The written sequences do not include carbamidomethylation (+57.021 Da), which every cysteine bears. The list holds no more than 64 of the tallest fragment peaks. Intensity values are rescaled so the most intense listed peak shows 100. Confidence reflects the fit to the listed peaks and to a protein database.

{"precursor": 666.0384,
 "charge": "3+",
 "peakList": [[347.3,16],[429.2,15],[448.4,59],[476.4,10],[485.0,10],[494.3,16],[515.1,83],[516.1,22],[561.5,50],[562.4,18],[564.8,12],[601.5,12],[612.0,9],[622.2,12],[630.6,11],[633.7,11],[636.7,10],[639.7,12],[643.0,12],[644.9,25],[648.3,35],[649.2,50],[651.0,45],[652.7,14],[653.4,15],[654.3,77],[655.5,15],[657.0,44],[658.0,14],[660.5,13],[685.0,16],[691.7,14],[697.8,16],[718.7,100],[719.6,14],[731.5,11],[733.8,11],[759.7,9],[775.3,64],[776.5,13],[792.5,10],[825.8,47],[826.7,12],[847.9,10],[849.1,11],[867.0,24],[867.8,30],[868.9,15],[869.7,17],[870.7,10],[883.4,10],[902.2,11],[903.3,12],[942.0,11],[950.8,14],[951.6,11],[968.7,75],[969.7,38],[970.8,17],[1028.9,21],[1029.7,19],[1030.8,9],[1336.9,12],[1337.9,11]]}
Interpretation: ELGLVDELVPAEAVLTTAR [firm]
Molecular formula: C88H150N22O30; Calculated mass: 1995.0888 Da; Matched intensity: 44%; Bond coverage: 9 of 18; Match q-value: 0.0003; Neutral mass: 1995.093 Da; Order taken from the database: E1-G3, V5-L8, P10-E12, T17-R19
Peak annotations: y3 = 347.3; y4 = 448.4; b9(2+) = 485.0; y10(2+) = 515.1; y5 = 561.5; y5 13C = 562.4; y11(2+) = 564.8; b12(2+) = 633.7; y6 = 660.5; b14(2+) = 718.7; y7 = 731.5; b15(2+) = 775.3; y15(2+) = 792.5; b16(2+) = 825.8; y16(2+) = 849.1; b9 = 968.7; b9 13C = 969.7; b13 = 1336.9; b13 13C = 1337.9

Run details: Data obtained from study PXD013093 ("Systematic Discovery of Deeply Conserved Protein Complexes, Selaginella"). The material is from Selaginella moellendorffii. Sample conditions: run type: fraction series; material: green tissue; extract: native protein extract, size exclusion chromatography; fraction: SEC fraction 30. The sample was digested using trypsin. Instrument for these spectra: Orbitrap Fusion Lumos. The fragment scans are low resolution (about ±0.5 m/z).